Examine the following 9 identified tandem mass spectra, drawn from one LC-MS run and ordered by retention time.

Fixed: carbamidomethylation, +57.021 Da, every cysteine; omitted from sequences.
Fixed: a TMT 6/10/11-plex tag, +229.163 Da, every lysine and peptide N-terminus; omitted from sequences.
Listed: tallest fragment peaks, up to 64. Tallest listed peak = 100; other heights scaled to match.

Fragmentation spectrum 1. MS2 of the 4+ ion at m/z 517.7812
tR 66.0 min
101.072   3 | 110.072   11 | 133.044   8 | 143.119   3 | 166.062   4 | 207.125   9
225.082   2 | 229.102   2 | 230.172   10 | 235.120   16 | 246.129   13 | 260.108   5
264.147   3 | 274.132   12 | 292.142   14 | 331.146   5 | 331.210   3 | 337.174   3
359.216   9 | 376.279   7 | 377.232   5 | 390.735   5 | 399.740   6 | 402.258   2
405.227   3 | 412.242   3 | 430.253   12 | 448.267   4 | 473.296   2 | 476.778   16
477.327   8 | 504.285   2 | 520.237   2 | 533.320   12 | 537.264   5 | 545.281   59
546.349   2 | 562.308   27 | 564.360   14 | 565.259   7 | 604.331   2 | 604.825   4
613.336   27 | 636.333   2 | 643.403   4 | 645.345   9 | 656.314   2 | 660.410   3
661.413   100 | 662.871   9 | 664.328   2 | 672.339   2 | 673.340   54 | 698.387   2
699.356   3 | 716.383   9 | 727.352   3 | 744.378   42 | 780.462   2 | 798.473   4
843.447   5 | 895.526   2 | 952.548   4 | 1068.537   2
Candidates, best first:
* EADQAVCIGPHPSTK, secure
Formula: C83[13C]8H148N22[15N]2O28S
Explained intensity: 84%
Peak assignments: y4+ (661.413); b3+ (545.281); b4+ (673.340); b5+ (744.378); y9++ (613.336); y7++ (476.778); PH internal (235.120); y3+ (564.360); GPH internal (292.142); y8++ (533.320); b2+ (430.253); imm(H) (110.072); tag ion (230.172); y10++ (662.871); a5+ (716.383); PH-CO internal (207.125); b1+ (359.216); a4+ (645.345); imm(C(cam)) (133.044); y2+ (477.327); y1+ (376.279); y5++ (399.740); AVC internal (331.146); b6+ (843.447); y5-H2O++ (390.735); VC internal (260.108); y7+ (952.548); y9-NH3++ (604.825); y5+ (798.473); y4-H2O+ (643.403); y6++ (448.267); b5-NH3+ (727.352); y4++ (331.210); IGPH internal (405.227); imm(Q) (101.072); b2-H2O+ (412.242); y6+ (895.526); y9-H2O++ (604.331); b4-NH3+ (656.314); y11++ (698.387); y3-H2O+ (546.349); a2+ (402.258); y5-H2O+ (780.462)

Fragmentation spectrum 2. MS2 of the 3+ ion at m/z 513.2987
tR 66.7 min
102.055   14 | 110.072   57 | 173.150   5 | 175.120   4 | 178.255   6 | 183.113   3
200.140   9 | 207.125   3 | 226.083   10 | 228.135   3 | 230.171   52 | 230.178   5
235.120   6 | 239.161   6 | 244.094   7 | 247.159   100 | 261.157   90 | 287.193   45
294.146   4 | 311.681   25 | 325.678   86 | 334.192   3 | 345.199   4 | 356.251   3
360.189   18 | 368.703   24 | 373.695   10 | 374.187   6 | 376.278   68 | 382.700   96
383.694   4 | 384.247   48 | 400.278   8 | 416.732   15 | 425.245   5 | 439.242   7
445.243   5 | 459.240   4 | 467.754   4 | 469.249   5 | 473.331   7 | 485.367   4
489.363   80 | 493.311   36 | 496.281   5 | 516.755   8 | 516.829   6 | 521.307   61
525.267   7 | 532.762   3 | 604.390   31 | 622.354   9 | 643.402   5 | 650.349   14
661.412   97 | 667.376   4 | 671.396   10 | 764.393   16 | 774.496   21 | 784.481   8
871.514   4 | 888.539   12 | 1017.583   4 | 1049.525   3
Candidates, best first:
* GPHENLGDLK, secure
Formula: C62[13C]8H114N16[15N]2O20
Explained intensity: 78%
Peak assignments: y4+ (661.412); b5++ (382.700); b3++ (261.157); b4++ (325.678); y2+ (489.363); y1+ (376.278); b3+ (521.307); imm(H) (110.072); tag ion (230.171); b2+ (384.247); b1+ (287.193); a3+ (493.311); y3+ (604.390); y5+ (774.496); b5+ (764.393); b4+ (650.349); imm(E) (102.055); y6+ (888.539); b5-H2O++ (373.695); EN-H2O internal (226.083); a4+ (622.354); NL-CO internal (200.140); b8-NH3++ (516.755); EN internal (244.094); b6++ (439.242); b8++ (525.267); b5-NH3++ (374.187); PH internal (235.120); y4-H2O+ (643.402); b7++ (467.754); b7-NH3++ (459.240); y6-NH3+ (871.514); y7+ (1017.583); a2+ (356.251); NL internal (228.135); b8+ (1049.525); PH-CO internal (207.125)

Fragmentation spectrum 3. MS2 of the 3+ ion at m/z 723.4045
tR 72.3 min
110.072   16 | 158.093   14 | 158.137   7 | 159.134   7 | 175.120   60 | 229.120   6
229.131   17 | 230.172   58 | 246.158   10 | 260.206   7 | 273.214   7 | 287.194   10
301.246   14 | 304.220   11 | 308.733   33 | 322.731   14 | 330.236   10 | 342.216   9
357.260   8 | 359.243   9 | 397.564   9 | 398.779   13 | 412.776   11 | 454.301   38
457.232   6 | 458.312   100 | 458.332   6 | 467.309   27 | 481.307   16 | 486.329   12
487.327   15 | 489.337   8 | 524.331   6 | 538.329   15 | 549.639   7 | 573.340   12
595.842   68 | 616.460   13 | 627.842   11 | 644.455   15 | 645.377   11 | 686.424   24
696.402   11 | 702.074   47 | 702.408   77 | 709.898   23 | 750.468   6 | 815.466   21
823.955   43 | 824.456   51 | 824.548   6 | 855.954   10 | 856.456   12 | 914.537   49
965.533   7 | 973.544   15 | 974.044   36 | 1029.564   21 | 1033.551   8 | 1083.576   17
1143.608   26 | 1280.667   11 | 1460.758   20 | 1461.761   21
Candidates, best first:
* GKPM(+15.99)HNDVELDVLAR, secure
Formula: C88[13C]8H160N24[15N]2O28S
Explained intensity: 55%
Peak assignments: y4+ (458.312); parent-CH4SO+++ isotope (702.408); y1+ (175.120); tag ion (230.172); y8+ (914.537); parent-CH4SO+++ (702.074); y10+ (1143.608); y6+ (686.424); y9+ (1029.564); y13-CH4SO+ isotope (1461.761); y7+ (815.466); y13-CH4SO+ (1460.758); y2-NH3+ (229.131); imm(H) (110.072); b2+ (644.455); b2++ (322.731); y1-NH3+ (158.093); a2+ (616.460); b11++ isotope (856.456); y5+ (573.340); b7++ (627.842); y11+ (1280.667); b1+ (287.194); y2+ (246.158); b11++ (855.954); y3+ (359.243); y3-NH3+ (342.216); b4-CH4SO+ (824.548); DVEL internal (457.232)

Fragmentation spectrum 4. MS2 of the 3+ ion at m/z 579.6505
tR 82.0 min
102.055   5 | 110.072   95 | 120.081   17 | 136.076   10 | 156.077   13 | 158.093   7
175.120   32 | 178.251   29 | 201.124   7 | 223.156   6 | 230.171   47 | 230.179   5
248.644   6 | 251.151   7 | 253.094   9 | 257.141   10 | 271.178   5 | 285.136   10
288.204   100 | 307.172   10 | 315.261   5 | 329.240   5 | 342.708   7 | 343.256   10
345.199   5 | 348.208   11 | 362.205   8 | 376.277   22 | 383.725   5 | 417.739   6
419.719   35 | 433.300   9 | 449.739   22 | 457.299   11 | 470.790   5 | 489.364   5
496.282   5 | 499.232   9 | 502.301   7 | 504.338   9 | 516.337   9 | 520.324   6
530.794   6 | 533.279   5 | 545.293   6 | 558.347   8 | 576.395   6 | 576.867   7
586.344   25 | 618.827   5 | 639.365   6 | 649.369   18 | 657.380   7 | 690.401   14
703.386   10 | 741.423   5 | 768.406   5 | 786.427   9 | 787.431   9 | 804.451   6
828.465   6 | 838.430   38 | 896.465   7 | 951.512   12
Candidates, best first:
* LNEHDLHFVDIR, secure
Formula: C75[13C]4H122N21[15N]O22
Explained intensity: 63%
Peak assignments: y2+ (288.204); imm(H) (110.072); tag ion (230.171); b5+ (838.430); b5++ (419.719); y1+ (175.120); b3+ (586.344); y5+ (649.369); imm(F) (120.081); b6+ (951.512); b2+ (457.299); HF internal (285.136); b1+ (343.256); HF-CO internal (257.141); y6+ (786.427); HFVD internal (499.232); HD internal (253.094); a3+ (558.347); b4++ (362.205); LH internal (251.151); y1-NH3+ (158.093); y4+ (502.301); LH-CO internal (223.156); y2-NH3+ (271.178); a1+ (315.261); imm(E) (102.055)
Likely co-fragmented peptide: SESLGHQEFGIFR (3+), giving b3+ (533.279); y5+ (639.365); b5+ (703.386); y6+ (768.406); y7+ (896.465)

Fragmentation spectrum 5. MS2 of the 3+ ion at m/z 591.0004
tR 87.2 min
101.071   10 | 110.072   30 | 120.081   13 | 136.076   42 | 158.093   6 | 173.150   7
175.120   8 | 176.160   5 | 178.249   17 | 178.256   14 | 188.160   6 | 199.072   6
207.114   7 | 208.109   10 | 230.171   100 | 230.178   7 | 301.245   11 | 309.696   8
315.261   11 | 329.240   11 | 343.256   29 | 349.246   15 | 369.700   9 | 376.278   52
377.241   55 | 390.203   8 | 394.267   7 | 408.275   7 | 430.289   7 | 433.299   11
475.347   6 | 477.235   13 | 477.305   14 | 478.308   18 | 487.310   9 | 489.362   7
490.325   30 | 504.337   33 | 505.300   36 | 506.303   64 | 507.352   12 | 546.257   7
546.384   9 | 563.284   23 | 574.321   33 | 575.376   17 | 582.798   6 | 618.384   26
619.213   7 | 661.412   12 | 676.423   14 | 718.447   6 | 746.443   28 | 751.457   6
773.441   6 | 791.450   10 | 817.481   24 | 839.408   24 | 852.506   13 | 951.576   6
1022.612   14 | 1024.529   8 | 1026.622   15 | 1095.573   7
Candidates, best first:
* LFQQAYDTAQK, secure
Formula: C75[13C]8H129N17[15N]2O23
Explained intensity: 43%
Peak assignments: tag ion (230.171); y1+ (376.278); imm(Y) (136.076); y2+ (504.337); b2+ (490.325); b1+ (343.256); b4+ (746.443); b3+ (618.384); b5+ (817.481); y3+ (575.376); y4+ (676.423); imm(F) (120.081); a1+ (315.261); imm(Q) (101.071); y5+ (791.450); y2-NH3+ (487.310); b7+ (1095.573); y5-H2O+ (773.441); a4+ (718.447)

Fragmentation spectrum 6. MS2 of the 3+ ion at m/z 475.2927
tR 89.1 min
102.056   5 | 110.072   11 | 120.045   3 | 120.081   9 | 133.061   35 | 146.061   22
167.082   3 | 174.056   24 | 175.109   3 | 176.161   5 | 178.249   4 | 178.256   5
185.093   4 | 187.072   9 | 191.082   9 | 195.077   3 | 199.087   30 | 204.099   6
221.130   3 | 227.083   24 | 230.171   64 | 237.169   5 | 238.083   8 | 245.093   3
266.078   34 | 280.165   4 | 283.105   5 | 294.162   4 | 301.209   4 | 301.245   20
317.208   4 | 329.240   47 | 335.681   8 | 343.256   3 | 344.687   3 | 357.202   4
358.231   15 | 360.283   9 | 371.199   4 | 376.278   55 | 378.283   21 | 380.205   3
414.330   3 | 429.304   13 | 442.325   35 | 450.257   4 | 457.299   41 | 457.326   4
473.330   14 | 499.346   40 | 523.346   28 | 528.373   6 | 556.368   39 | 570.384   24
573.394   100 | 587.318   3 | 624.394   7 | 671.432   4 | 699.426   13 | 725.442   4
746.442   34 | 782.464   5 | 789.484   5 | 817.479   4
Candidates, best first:
* AGVLETTFK, secure
Formula: C60[13C]8H112N12[15N]2O18
Explained intensity: 30%
Peak assignments: tag ion (230.171); y1+ (376.278); b3+ (457.299); y2+ (523.346); b4+ (570.384); b2+ (358.231); a3+ (429.304); b5+ (699.426); imm(F) (120.081); y3+ (624.394); imm(E) (102.056); b6-H2O+ (782.464); a5+ (671.432); y4+ (725.442); b1+ (301.209)

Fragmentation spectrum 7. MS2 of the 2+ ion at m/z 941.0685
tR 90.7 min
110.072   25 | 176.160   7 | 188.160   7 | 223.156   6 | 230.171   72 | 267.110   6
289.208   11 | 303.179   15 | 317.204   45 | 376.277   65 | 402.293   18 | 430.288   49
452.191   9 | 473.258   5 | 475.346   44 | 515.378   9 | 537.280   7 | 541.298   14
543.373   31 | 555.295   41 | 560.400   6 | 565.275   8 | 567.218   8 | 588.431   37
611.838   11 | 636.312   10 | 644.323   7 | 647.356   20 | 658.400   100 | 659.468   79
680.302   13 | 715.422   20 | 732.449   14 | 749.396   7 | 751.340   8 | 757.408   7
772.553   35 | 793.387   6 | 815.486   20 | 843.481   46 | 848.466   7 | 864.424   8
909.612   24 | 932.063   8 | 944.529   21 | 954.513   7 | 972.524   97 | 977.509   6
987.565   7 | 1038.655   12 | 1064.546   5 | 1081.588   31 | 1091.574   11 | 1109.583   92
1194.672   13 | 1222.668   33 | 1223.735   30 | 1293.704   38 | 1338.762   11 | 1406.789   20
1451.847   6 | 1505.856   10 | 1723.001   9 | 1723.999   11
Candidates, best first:
* SLLDGQEHIALVK, secure
Formula: C79[13C]8H147N19[15N]2O24
Explained intensity: 86%
Peak assignments: b4+ (658.400); b7+ (972.524); b8+ (1109.583); y4+ (659.468); tag ion (230.171); y1+ (376.277); b2+ (430.288); b6+ (843.481); b1+ (317.204); y2+ (475.346); b8++ (555.295); b10+ (1293.704); y3+ (588.431); y5+ (772.553); b9+ (1222.668); a8+ (1081.588); b3+ (543.373); y9+ (1223.735); imm(H) (110.072); y6+ (909.612); a7+ (944.529); b11+ (1406.789); b10++ (647.356); a6+ (815.486); b5+ (715.422); a2+ (402.293); a9+ (1194.672); y7+ (1038.655); a1+ (289.208); y10+ (1338.762); b9++ (611.838); b8-H2O+ (1091.574); b12+ (1505.856); GQEH internal (452.191); a3+ (515.378); parent-H2O++ (932.063); b7-H2O+ (954.513); EH internal (267.110); y11+ (1451.847)

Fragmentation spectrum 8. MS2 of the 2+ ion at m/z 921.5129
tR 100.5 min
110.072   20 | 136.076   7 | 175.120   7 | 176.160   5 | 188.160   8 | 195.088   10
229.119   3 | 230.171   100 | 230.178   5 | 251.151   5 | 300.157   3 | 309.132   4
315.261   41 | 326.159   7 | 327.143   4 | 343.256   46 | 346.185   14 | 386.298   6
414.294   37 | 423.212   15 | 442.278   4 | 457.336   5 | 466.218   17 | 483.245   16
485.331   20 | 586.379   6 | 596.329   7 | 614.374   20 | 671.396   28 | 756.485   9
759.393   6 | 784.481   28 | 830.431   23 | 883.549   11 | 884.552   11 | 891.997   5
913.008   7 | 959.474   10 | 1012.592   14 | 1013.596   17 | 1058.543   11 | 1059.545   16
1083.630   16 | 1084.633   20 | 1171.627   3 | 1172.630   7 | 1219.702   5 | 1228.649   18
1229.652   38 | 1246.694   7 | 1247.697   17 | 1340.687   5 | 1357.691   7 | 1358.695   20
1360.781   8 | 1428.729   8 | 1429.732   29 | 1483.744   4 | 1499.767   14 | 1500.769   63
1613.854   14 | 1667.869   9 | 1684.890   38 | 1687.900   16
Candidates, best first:
* IAAEGIVEAYIHGGGR, secure
Formula: C79[13C]4H133N22[15N]O24
Explained intensity: 65%
Peak assignments: tag ion (230.171); b1+ (343.256); a1+ (315.261); b2+ (414.294); b6+ (784.481); b5+ (671.396); y8+ (830.431); b4+ (614.374); b3+ (485.331); b9+ isotope (1084.633); imm(H) (110.072); y12+ (1228.649); b8+ isotope (1013.596); y5-NH3+ (466.218); b9+ (1083.630); y5+ (483.245); y4+ (346.185); y15+ (1499.767); b8+ (1012.592); b7+ isotope (884.552); y10+ (1058.543); b7+ (883.549); HG internal (195.088); y9+ (959.474); a6+ (756.485); y14+ (1428.729); y6+ (596.329); y13+ (1357.691); b10+ (1246.694); imm(Y) (136.076); y1+ (175.120); a4+ (586.379); y7+ (759.393); a2+ (386.298); IH internal (251.151); a3+ (457.336); HGGG internal (309.132); VE internal (229.119); EGI internal (300.157); y11+ (1171.627)

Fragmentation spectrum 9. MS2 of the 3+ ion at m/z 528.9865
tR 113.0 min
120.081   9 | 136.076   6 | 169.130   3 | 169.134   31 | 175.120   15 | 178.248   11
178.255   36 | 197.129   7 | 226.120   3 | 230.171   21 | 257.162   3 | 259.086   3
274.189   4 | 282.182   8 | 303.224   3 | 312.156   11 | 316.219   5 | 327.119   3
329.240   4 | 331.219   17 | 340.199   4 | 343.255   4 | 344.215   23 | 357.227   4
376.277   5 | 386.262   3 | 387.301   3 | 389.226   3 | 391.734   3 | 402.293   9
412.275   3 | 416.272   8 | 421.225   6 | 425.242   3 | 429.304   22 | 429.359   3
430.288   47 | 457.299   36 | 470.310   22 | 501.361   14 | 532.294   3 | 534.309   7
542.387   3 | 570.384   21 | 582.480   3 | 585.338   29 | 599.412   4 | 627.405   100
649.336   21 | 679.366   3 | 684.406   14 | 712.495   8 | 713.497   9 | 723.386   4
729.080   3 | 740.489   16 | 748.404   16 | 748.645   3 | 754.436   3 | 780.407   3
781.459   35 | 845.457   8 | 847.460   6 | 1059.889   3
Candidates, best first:
* NLLGLPVDIM(+15.99)VR, secure
Formula: C68[13C]4H126N17[15N]O19S
Explained intensity: 66%
Peak assignments: b4+ (627.405); b2+ (457.299); y7-CH4SO+ (781.459); PV-CO internal (169.134); y5-CH4SO+ (585.338); b1+ (344.215); a2+ (429.304); y4-CH4SO+ (470.310); b3+ (570.384); tag ion (230.171); y5+ (649.336); b5+ (740.489); y6+ (748.404); y1+ (175.120); y6-CH4SO+ (684.406); PVD internal (312.156); a5+ (712.495); y7+ (845.457); PV internal (197.129); y4+ (534.309); y3+ (421.225); a1+ (316.219); y2+ (274.189); y3-CH4SO+ (357.227); a4+ (599.412); a3+ (542.387); y2-NH3+ (257.162); LPVD internal (425.242)

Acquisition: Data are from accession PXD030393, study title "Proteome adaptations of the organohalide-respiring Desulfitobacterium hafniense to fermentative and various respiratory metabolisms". Material from Desulfitobacterium hafniense DCB-2 was analysed. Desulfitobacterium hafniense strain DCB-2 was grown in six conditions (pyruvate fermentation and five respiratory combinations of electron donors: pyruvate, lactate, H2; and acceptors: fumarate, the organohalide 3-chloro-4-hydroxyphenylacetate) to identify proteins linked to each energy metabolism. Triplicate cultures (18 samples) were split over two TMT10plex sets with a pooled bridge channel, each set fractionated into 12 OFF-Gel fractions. The sample was digested using trypsin. Spectra were recorded on Orbitrap Fusion Lumos using HCD fragmentation.